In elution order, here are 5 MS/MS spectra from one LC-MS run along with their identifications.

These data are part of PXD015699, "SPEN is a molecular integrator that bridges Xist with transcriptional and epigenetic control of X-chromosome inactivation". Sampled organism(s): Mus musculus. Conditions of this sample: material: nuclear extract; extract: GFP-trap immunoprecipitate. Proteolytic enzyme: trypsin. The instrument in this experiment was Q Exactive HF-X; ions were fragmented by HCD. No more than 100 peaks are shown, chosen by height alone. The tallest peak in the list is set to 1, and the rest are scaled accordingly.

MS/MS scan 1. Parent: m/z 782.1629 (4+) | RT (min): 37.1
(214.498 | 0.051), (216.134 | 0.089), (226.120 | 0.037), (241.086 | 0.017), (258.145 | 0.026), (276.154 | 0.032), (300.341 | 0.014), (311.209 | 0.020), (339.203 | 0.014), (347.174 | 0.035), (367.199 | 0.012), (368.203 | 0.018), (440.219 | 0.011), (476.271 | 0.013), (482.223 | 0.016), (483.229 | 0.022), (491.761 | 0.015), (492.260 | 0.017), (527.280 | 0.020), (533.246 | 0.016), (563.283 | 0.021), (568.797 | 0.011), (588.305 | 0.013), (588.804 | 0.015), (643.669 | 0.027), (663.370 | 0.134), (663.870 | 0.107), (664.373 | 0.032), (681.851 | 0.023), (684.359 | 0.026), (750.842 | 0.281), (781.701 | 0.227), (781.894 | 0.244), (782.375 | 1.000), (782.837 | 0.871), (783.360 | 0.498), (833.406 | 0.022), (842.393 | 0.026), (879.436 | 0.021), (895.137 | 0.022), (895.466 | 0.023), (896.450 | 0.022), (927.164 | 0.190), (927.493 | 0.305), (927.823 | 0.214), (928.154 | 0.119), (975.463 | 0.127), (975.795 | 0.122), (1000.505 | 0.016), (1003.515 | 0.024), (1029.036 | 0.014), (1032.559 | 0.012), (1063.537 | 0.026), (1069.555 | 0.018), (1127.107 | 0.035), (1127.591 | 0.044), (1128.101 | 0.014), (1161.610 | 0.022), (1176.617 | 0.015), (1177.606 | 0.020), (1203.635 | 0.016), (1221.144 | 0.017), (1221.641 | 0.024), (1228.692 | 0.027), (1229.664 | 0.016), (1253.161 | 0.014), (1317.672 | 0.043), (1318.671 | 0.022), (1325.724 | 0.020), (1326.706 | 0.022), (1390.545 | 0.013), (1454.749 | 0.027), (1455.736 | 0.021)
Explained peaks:
276.154 y2
476.271 y4
1003.515 y9
1228.692 y11
1325.724 y12
663.370 y12^2
896.450 y16^2
643.669 y17^3
1029.036 y18^2
1127.107 y20^2
1177.606 y21^2
1221.144 y22^2
927.164 y26^3
347.174 b3
1069.555 b11
258.145 y2-18
483.229 b5-18
1317.672 b13-17
226.120 PGA internal
339.203 PGAI internal
527.280 PGAIST internal
663.870 y12^2 isotope
664.373 y12^2 2nd isotope
927.493 y26^3 isotope
927.823 y26^3 2nd isotope
928.154 y26^3 3rd isotope
1221.641 y22^2 isotope
1318.671 b13-17 isotope
Proposed peptide: MSKPGAISTPVKHVDDHPPKAVEEVTVEK
Certainty: 0.90
Mass error: -0.1 ppm
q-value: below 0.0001
Organism: Mus musculus

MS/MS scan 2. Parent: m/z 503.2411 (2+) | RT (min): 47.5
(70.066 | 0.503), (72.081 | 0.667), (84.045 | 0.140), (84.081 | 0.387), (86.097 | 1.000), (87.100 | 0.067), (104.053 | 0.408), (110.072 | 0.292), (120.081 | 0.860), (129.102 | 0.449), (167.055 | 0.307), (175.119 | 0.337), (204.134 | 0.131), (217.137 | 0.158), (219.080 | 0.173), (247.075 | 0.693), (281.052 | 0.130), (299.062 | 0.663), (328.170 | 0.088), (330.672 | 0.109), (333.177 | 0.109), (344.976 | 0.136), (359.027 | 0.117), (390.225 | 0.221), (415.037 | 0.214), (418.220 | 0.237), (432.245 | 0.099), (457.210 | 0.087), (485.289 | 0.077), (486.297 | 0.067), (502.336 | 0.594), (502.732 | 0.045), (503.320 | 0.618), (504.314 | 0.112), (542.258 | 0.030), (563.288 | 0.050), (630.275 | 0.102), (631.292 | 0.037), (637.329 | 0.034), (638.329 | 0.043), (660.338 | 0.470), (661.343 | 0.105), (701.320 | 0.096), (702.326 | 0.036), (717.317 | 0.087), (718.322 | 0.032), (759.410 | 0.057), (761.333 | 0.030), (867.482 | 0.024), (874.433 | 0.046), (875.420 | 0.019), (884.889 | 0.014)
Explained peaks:
204.134 y2
333.177 y3
432.245 y4
563.288 y5
660.338 y6
330.672 y6^2
759.410 y7
874.433 y8
247.075 b2
129.102 y1-18
219.080 a2
328.170 VPM internal
457.210 PMVE internal
70.066 imm P
72.081 imm V
84.045 imm E-18
84.081 imm K-17
104.053 imm M
661.343 y6 isotope
Proposed peptide: MDVPMVEGK
Certainty: 0.99
Mass error: +0.6 ppm
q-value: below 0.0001

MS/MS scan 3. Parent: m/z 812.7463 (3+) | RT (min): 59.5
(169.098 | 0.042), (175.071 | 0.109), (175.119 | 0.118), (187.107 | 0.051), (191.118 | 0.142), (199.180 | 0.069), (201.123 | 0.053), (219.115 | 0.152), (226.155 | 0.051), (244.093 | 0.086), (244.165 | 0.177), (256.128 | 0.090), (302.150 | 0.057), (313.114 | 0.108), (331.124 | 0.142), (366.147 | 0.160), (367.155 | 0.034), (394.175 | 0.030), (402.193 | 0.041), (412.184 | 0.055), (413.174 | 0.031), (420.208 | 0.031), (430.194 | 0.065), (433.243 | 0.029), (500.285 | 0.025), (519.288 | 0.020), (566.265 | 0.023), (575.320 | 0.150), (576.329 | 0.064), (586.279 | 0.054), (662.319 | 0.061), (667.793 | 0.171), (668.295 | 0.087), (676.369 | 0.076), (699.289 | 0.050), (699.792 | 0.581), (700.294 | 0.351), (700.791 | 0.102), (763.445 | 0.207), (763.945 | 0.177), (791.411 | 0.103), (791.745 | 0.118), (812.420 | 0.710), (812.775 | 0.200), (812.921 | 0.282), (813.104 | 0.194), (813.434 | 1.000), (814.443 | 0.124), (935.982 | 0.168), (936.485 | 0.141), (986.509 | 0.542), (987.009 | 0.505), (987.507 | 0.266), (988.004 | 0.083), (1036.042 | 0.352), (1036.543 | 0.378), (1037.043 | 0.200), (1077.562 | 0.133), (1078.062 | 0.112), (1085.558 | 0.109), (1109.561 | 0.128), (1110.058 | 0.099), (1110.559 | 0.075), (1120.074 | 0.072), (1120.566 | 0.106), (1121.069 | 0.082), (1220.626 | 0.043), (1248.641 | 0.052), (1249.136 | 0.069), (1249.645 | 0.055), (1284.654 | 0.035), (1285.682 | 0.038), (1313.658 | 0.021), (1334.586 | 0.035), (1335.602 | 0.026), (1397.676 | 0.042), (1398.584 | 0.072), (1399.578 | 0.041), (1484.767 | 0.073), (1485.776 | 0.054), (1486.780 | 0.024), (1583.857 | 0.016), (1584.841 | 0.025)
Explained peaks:
175.119 y1
763.445 y12^2
935.982 y15^2
986.509 y16^2
1036.042 y17^2
1109.561 y18^2
219.115 b2
366.147 b3
566.265 b5
1077.562 y18-64^2
302.150 b3-64
191.118 a2
791.411 precursor-64^3
763.945 y12^2 isotope
791.745 precursor-64^3 isotope
936.485 y15^2 isotope
987.009 y16^2 isotope
987.507 y16^2 2nd isotope
988.004 y16^2 3rd isotope
1036.543 y17^2 isotope
1037.043 y17^2 2nd isotope
1078.062 y18-64^2 isotope
1110.058 y18^2 isotope
1110.559 y18^2 2nd isotope
Proposed peptide: AFM[Oxidation]VTDDDIRKQEELVQQVR
Certainty: 0.90
Mass error: +2.3 ppm
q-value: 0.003
Organism: Mus musculus

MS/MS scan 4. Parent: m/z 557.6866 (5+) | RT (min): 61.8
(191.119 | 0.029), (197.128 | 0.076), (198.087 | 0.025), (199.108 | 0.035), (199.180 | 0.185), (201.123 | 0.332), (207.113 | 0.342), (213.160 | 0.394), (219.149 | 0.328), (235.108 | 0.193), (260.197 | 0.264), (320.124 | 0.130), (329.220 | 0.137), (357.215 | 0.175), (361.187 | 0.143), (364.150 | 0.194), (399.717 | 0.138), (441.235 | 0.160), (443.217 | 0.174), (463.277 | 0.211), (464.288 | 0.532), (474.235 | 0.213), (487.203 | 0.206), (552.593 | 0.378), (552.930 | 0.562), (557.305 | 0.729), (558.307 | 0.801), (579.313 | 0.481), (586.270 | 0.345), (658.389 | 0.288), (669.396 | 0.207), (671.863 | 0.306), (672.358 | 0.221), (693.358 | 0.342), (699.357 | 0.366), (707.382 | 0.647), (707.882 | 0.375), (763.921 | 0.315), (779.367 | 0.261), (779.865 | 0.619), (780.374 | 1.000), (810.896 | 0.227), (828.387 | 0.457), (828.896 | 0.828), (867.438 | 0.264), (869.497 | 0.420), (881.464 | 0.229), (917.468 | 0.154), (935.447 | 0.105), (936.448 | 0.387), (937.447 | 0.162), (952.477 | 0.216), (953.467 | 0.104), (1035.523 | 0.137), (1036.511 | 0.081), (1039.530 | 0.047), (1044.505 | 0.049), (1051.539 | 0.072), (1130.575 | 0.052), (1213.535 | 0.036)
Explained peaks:
260.197 y2
464.288 y4
579.313 y5
693.358 y6
952.477 y9
1051.539 y10
474.235 b4
936.448 b8
1035.523 b9
810.896 b14^2
867.438 b15^2
935.447 y9-17
320.124 DGF internal
364.150 SFE internal
487.203 PDHH internal
586.270 PDHHV internal
699.357 PDHHVL internal
937.447 b8 isotope
Proposed peptide: VKDMVSFEVPDHHVLVTASNDGFIK
Certainty: 0.90
Mass error: +0.5 ppm
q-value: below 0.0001
Organism: Mus musculus

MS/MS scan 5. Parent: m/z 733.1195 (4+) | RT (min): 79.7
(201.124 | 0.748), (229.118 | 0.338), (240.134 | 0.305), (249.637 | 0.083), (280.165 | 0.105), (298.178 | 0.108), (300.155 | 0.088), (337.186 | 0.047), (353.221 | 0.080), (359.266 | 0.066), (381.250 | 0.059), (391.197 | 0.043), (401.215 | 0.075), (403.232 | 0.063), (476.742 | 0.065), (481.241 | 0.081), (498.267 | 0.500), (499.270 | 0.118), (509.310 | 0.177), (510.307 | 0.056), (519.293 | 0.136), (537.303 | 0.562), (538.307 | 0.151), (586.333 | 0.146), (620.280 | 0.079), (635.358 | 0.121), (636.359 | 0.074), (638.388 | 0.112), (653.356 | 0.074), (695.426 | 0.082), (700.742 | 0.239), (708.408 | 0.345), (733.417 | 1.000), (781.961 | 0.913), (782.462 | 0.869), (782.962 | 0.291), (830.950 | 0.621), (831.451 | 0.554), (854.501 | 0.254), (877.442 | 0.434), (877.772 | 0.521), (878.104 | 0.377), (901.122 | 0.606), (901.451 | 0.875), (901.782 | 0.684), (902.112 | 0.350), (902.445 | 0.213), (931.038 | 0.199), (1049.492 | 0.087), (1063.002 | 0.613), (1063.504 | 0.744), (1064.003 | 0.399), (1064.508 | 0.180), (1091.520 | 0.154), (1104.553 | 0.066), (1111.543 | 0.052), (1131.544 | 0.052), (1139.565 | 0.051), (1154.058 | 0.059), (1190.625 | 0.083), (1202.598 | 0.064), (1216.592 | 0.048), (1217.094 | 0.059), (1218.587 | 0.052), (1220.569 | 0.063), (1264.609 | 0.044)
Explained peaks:
401.215 y3
498.267 y4
249.637 y4^2
708.408 y6
403.232 y7^2
877.442 y22^3
901.122 y23^3
229.118 b2
300.155 b3
1063.002 b18^2
1111.543 b19^2
1216.592 b21^2
481.241 y4-17
201.124 a2
499.270 y4 isotope
877.772 y22^3 isotope
878.104 y22^3 2nd isotope
901.451 y23^3 isotope
901.782 y23^3 2nd isotope
902.112 y23^3 3rd isotope
1063.504 b18^2 isotope
1064.003 b18^2 2nd isotope
1064.508 b18^2 3rd isotope
1217.094 b21^2 isotope
Proposed peptide: DLASYAINPERFREEFEGPPLPPER
Certainty: 0.90
Mass error: +2.8 ppm
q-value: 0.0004
Organism: Mus musculus